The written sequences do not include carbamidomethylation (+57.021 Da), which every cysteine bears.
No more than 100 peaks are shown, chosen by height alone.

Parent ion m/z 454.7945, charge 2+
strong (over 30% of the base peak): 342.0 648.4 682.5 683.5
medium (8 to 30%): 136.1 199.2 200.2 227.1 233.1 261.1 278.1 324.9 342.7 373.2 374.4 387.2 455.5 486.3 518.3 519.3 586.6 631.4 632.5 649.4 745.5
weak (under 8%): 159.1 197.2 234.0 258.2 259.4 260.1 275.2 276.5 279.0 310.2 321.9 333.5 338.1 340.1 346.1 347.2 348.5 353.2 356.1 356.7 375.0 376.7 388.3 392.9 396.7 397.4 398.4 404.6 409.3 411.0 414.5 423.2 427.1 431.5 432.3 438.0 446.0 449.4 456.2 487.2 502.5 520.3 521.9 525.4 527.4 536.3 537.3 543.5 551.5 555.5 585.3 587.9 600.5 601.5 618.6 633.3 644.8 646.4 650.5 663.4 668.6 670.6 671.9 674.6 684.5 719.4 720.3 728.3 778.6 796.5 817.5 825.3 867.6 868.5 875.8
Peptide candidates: {"LLPVLPEK": 0.99}
Modifications: none | Molecular formula: C44H77N9O11 | Precursor error: +0.2 ppm | Explained intensity: 33% | Bonds covered: 4 of 7 | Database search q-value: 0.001 | From protein: Transcription initiation factor TFIID subunit 3 (TAF3, Q5VWG9) | Position in protein: 681-688 | Protein's organism: Homo sapiens | Neutral mass: 907.574 Da | Residues the ladder does not order: P6-K8
Explained peaks: 342.0 y6^2, 682.5 y6, 373.2 y3, 199.2 a2, 486.3 y4, 227.1 b2, 518.3 b5-18, 585.3 y5, 487.2 y4+i, 536.3 b5

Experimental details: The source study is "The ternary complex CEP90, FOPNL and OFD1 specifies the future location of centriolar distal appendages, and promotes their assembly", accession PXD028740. Organism(s): Homo sapiens. Sample conditions: strain: HEK293 Flp-In T-REx; material: centrosome-nucleus complexes; extract: streptavidin pull-down (BioID). Digestion: trypsin. Instrument: Orbitrap Fusion; fragmentation: CID. Fragment tolerance: 0.5 m/z.